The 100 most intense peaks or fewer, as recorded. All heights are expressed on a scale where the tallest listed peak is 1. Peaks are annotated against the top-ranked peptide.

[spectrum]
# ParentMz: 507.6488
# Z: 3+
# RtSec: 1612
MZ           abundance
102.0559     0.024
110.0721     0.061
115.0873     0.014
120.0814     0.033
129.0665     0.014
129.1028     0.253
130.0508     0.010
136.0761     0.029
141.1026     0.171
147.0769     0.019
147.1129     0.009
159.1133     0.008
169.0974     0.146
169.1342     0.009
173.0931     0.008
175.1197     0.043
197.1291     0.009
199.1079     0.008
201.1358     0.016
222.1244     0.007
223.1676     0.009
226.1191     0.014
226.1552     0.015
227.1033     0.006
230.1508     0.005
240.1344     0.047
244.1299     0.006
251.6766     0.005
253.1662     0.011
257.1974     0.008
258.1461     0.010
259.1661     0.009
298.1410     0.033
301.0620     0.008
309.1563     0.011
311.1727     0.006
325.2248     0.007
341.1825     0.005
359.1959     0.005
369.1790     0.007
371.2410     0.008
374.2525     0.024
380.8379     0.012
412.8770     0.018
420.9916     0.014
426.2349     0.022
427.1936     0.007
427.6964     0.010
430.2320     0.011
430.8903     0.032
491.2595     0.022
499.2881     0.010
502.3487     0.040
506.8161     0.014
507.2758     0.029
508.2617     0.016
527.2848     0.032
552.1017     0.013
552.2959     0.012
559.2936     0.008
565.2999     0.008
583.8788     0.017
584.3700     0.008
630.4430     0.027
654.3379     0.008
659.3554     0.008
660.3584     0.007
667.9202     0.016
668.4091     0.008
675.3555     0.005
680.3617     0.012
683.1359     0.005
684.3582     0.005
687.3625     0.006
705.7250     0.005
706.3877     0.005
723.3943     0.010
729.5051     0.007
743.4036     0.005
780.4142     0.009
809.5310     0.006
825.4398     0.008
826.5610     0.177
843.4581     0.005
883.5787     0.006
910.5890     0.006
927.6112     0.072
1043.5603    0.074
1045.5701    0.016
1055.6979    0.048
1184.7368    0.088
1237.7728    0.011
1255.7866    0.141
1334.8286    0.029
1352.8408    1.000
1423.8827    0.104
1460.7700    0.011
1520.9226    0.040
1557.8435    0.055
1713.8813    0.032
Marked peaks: 175.1197 -> y1; 374.2525 -> y3; 502.3487 -> y4; 251.6766 -> y4 2+; 630.4430 -> y5; 729.5051 -> y6; 826.5610 -> y7; 927.6112 -> y8; 1055.6979 -> y9; 1184.7368 -> y10; 1255.7866 -> y11; 1352.8408 -> y12; 1423.8827 -> y13; 169.0974 -> b2; 809.5310 -> y7-NH3; 910.5890 -> y8-NH3; 583.8788 -> y10-H2O 2+; 584.3700 -> y10-NH3 2+; 1237.7728 -> y11-H2O; 1334.8286 -> y12-H2O; 667.9202 -> y12-H2O 2+; 668.4091 -> y12-NH3 2+; 141.1026 -> a2; 1520.9226 -> prec; 169.1342 -> internal PV-CO; 197.1291 -> internal PV; 199.1079 -> internal TP; 230.1508 -> internal KT; 240.1344 -> internal APA; 257.1974 -> internal KK; 258.1461 -> internal EK; 298.1410 -> internal PAE; 325.2248 -> internal PVK; 341.1825 -> internal EKT-H2O; 359.1959 -> internal EKT; 369.1790 -> internal APAE; 426.2349 -> internal PAEK; 430.2320 -> internal AEKT; 527.2848 -> internal PAEKT; 102.0559 -> Imm-E
Proposed peptides: {"PAPAEKTPVKKKAR": "99%"}
Mods: none | Chemical formula: C68H121N21O18 | Monoisotopic mass: 1519.9198 Da | Mass error: +3.1 ppm | Explained intensity: 69% | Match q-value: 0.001 | Taxon: Mus musculus | Precursor neutral mass: 1519.925 Da | Residues whose order the peaks leave open: K12-A13

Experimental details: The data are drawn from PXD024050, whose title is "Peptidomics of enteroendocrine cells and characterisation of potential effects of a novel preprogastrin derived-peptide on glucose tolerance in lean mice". This sample is of Mus musculus origin. FACS-sorted cells or tissue homogenised in 6 M guanidine HCl, 80% acetonitrile precipitation, HLB µElution SPE, reduction and alkylation; nano-flow LC-MS/MS on Q Exactive Plus, data-dependent acquisition, PEAKS identification. No digest: the peptides were measured without adding a protease.